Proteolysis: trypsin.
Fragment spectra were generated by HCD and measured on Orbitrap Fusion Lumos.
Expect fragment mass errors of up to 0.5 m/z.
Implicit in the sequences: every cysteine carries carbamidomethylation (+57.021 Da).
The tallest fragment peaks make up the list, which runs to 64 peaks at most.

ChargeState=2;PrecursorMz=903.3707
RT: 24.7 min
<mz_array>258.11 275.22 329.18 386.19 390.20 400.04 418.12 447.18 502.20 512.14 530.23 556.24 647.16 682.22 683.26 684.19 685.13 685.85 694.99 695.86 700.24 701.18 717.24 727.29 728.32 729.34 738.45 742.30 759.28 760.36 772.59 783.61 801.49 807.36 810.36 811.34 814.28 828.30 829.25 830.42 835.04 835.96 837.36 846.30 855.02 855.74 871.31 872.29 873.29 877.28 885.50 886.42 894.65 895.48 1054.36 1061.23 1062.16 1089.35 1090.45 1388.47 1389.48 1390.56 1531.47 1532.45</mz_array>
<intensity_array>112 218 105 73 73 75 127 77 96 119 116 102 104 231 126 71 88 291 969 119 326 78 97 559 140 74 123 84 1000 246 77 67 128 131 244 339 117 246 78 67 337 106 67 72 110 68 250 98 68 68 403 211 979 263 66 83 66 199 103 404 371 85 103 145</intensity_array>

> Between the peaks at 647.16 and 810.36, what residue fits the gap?
Difference 163.20, in line with tyrosine (Y) (residue mass 163.06).

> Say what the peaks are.
275.22,b2
447.18,y4
647.16,y6
810.36,y7
811.34,b6
835.04,y14(2+)
894.65,precursor-18(2+)
1531.47,y13

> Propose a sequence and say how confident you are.
HHCECSQGYSLNADK, confident

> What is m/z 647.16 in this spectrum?
m/z 647.16 is due to y6, that is, the last 6 residues (SLNADK), charge 1+.

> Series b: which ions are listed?
b2 and b6.